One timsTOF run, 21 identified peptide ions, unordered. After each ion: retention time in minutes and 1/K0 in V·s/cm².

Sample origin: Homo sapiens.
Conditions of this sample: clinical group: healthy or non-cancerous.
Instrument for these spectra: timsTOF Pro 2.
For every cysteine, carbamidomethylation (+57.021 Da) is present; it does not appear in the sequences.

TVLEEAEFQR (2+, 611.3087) RT 41.1 min; 1/K0 = 0.901
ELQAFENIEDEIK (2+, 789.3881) RT 70.6 min; 1/K0 = 1.050
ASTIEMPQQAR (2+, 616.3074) RT 26.5 min; 1/K0 = 0.912
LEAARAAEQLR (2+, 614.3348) RT 41.4 min; 1/K0 = 0.907
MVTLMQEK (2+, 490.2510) RT 32.4 min; 1/K0 = 0.827
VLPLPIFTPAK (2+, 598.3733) RT 72.2 min; 1/K0 = 0.900
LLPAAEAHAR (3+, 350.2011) RT 14.4 min; 1/K0 = 0.723
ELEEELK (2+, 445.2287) RT 21.7 min; 1/K0 = 0.831
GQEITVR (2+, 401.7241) RT 13.8 min; 1/K0 = 0.754
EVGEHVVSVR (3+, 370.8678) RT 17.2 min; 1/K0 = 0.761
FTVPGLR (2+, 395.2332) RT 48.5 min; 1/K0 = 0.750
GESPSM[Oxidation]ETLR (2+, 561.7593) RT 14.3 min; 1/K0 = 0.865
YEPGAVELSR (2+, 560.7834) RT 30.0 min; 1/K0 = 0.872
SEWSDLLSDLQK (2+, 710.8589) RT 81.5 min; 1/K0 = 0.973
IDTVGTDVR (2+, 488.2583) RT 19.7 min; 1/K0 = 0.820
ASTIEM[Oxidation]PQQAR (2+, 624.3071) RT 13.5 min; 1/K0 = 0.892
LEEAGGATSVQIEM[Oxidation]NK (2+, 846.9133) RT 27.8 min; 1/K0 = 1.058
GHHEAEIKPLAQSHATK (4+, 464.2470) RT 8.3 min; 1/K0 = 0.772
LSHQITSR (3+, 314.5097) RT 6.6 min; 1/K0 = 0.695
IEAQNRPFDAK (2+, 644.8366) RT 15.8 min; 1/K0 = 0.917
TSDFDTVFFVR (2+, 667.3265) RT 72.3 min; 1/K0 = 0.952